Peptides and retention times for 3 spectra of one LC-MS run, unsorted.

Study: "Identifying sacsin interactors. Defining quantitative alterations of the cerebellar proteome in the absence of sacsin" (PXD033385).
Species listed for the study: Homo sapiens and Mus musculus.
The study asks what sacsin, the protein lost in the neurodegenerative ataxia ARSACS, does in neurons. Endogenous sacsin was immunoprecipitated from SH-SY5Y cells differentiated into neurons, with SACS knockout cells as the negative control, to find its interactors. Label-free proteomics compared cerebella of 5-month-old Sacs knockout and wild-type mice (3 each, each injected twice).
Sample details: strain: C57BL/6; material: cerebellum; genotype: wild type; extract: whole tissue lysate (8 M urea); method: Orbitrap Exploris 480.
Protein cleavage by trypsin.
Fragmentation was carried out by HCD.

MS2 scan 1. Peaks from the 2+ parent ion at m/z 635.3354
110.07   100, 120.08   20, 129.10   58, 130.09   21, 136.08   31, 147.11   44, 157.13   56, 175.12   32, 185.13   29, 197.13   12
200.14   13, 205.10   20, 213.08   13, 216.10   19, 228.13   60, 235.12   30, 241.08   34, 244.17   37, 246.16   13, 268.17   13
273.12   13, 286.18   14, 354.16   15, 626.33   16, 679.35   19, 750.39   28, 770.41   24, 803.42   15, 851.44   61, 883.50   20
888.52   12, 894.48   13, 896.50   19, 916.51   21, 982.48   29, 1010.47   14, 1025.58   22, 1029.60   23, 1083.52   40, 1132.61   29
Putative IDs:
1. HCILDVSGNAIK | 0.99
Fragment ions: 110.07 (immonium H); 129.10 (y1-H2O); 130.09 (y1-NH3); 147.11 (y1); 213.08 (a2); 241.08 (b2); 354.16 (b3); 626.33 (p-H2O++); 803.42 (y8); 916.51 (y9); 982.48 (a10); 1010.47 (b10); 1029.60 (y10); 1132.61 (y11)
Retention time: 37.9 min

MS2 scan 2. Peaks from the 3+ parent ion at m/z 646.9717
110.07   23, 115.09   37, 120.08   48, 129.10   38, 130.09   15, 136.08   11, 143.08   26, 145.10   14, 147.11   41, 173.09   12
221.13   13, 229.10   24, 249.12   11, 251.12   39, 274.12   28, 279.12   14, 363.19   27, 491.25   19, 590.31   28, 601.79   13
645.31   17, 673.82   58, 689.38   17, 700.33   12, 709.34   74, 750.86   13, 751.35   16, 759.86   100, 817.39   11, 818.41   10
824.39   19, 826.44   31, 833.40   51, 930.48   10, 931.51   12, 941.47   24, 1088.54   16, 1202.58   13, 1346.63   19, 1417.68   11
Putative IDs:
1. AAMFTAGSNFN[+0.9840]HVVQSEK | 0.99
Fragment ions: 110.07 (immonium H); 115.09 (a2); 120.08 (immonium F); 129.10 (y1-H2O); 130.09 (y1-NH3); 143.08 (b2); 147.11 (y1); 173.09 (y3-H2O++); 221.13 (internal-FT-CO); 249.12 (internal-FT); 251.12 (internal-MF-CO); 274.12 (b3); 279.12 (internal-MF); 363.19 (y3); 491.25 (y4); 590.31 (y5); 601.79 (y10++); 645.31 (y11++); 673.82 (y12++); 689.38 (y6); 700.33 (y13-H2O++); 709.34 (y13++); 750.86 (y14-H2O++); 751.35 (y14-NH3++); 759.86 (y14++); 824.39 (y15-H2O++); 826.44 (y7); 833.40 (y15++); 941.47 (y8); 1088.54 (y9); 1202.58 (y10); 1346.63 (y12); 1417.68 (y13)
Retention time: 44.8 min

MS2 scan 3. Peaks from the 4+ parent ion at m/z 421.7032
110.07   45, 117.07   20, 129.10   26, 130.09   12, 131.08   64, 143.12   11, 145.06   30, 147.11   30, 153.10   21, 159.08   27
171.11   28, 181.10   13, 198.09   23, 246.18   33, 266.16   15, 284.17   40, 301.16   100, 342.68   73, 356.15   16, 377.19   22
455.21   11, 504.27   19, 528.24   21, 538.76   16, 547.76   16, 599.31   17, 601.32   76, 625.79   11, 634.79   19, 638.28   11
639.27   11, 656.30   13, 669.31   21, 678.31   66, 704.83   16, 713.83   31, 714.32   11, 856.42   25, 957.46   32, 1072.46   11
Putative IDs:
1. LGSASSSHTSIQEN[+0.9840]HK | 0.98
Fragment ions: 110.07 (immonium H); 117.07 (internal-GS-CO); 129.10 (y1-H2O); 130.09 (y1-NH3); 131.08 (internal-SA-CO); 143.12 (a2); 145.06 (internal-GS); 147.11 (y1); 153.10 (b2-H2O); 159.08 (internal-SA); 171.11 (b2); 266.16 (y2-H2O); 284.17 (y2); 528.24 (y4); 538.76 (y9-H2O++); 547.76 (y9++); 625.79 (y11-H2O++); 634.79 (y11++); 639.27 (y5-NH3); 656.30 (y5); 669.31 (y12-H2O++); 678.31 (y12++); 704.83 (y13-H2O++); 713.83 (y13++); 856.42 (y7); 957.46 (y8)
Retention time: 12.7 min